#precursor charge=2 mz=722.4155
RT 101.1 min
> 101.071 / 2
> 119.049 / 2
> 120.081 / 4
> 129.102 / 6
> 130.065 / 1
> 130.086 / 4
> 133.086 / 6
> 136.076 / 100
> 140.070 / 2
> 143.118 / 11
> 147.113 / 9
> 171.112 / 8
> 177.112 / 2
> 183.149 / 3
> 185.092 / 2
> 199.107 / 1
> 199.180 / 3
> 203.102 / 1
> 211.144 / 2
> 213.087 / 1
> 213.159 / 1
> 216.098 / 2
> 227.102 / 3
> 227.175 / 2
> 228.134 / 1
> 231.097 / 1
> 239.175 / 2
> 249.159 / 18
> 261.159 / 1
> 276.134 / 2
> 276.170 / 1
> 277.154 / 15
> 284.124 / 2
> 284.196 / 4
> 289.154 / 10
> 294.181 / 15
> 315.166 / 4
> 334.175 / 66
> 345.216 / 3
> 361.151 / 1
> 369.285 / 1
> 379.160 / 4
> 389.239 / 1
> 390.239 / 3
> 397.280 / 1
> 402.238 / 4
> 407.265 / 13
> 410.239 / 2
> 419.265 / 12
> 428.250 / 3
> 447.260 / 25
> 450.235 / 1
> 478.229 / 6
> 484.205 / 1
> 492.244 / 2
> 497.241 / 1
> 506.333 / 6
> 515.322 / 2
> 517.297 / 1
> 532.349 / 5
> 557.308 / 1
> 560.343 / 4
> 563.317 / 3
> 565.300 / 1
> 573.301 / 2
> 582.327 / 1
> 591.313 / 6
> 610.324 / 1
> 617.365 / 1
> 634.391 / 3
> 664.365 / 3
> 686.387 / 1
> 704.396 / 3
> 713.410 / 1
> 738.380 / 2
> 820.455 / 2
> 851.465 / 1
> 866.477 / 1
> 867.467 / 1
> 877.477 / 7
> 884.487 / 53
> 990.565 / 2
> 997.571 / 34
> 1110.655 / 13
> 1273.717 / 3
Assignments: 147.113 [y1 +K] | 294.181 [y2 +F] | 407.265 [y3 +L] | 506.333 [y4 +V] | 634.391 [y5 +Q] | 884.487 [y7 +YS] | 997.571 [y8 +I] | 1110.655 [y9 +L] | 1273.717 [y10 +Y] | 171.112 [b2 +GL] | 334.175 [b3 +Y] | 447.260 [b4 +L] | 560.343 [b5 +I] | 129.102 [y1-H2O] | 130.086 [y1-NH3] | 276.170 [y2-H2O] | 277.154 [y2-NH3] | 390.239 [y3-NH3] | 617.365 [y5-NH3] | 704.396 [y6-NH3] | 866.477 [y7-H2O] | 867.467 [y7-NH3] | 143.118 [a2] | 419.265 [a4] | 532.349 [a5] | 713.410 [precursor-H2O²⁺] | 199.180 [internal LI-CO] | 213.159 [internal VL] | 216.098 [internal SQ] | 227.175 [internal LI] | 228.134 [internal QV] | 261.159 [internal LF] | 315.166 [internal SQV] | 361.151 [internal YSQ-H2O] | 379.160 [internal YSQ] | 428.250 [internal SQVL] | 478.229 [internal YSQV] | 492.244 [internal IYSQ] | 101.071 [imm. Q] | 120.081 [imm. F] | 136.076 [imm. Y]
Candidates:
- GLYLIYSQVLFK (prob. 0.99)
PTMs: none
Calculated mass: 1442.8173 Da
Mass error: -0.6 ppm
Explained intensity: 79%
Protein match: Tumor necrosis factor (TNF, P01375)
Position in protein: 130-141
Neutral mass: 1442.816 Da

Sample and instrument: organism=Homo sapiens. Conditions of this sample: strain: A549; material: cells; treatment: TNF-alpha; extract: FLAG-TNF receptor complex pull-down, in-gel digestion; method: SILAC labelling; fraction: 8. Acquired with HCD fragmentation.